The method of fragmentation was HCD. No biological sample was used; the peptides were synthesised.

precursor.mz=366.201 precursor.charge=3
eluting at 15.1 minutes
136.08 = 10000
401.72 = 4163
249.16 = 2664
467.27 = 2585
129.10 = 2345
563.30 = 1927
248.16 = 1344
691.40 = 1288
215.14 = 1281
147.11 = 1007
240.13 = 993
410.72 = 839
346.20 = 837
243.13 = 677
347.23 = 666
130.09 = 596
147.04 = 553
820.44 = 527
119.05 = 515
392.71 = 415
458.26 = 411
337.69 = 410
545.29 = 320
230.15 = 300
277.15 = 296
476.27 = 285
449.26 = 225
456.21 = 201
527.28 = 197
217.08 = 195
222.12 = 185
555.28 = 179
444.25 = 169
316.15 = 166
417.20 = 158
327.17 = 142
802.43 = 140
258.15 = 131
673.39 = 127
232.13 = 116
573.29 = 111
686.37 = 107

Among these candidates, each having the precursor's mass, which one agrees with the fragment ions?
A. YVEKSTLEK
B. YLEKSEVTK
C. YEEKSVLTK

B, YLEKSEVTK.

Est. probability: 99%
Peak assignments: imm(Y) (136.08), y7-H2O 2+ (401.72), a2 (249.16), y8 2+ (467.27), y1-H2O (129.10), y5 (563.30), y2 (248.16), y6 (691.40), int(LE-CO) (215.14), y1 (147.11), int(EK-H2O) (240.13), y7 2+ (410.72), y6 2+ (346.20), int(LE) (243.13), y3 (347.23), y1-NH3 (130.09), y7 (820.44), y4-H2O (458.26), y6-NH3 2+ (337.69), y5-H2O (545.29), y2-H2O (230.15), b2 (277.15), y4 (476.27), int(SE) (217.08), int(KSEV) (444.25), int(SEV) (316.15), int(SEVT) (417.20), y7-H2O (802.43), int(EK) (258.15), y6-H2O (673.39)